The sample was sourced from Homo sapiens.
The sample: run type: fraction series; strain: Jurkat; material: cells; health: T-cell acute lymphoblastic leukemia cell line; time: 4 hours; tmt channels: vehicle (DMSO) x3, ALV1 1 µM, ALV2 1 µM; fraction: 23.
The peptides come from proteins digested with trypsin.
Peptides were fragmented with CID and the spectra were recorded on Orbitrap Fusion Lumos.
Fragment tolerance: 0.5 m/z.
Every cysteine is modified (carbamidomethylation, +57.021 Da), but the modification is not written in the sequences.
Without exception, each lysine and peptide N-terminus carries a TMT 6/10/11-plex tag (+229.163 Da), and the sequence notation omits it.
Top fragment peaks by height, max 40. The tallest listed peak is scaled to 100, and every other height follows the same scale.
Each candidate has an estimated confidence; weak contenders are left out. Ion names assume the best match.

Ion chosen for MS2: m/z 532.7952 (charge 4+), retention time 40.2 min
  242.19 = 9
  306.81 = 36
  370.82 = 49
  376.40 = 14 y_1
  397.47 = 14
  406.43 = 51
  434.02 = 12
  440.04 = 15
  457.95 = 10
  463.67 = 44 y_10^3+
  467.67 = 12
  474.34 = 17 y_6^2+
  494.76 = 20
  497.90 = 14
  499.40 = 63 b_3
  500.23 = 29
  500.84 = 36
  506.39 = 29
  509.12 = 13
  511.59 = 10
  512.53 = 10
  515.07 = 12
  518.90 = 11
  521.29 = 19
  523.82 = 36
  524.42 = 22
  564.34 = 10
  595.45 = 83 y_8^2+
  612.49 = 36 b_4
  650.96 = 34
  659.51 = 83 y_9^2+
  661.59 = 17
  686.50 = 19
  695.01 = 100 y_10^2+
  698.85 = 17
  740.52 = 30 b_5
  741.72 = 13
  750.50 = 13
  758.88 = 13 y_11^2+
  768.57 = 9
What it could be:
- AVVLQAQNQM(ox)SEAHK (confidence 99%)
Modifications: oxidation on M10 | Molecular formula: C85[13C]8H156N24[15N]2O28S | Theoretical neutral mass: 2127.1512 Da | Matched intensity: 44% | Backbone bonds with an ion: 7 of 14 | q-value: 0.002 | Source protein: Anaphase-promoting complex subunit 5 (ANAPC5, Q9UJX4) | Species: Homo sapiens | Precursor neutral mass: 2127.152 Da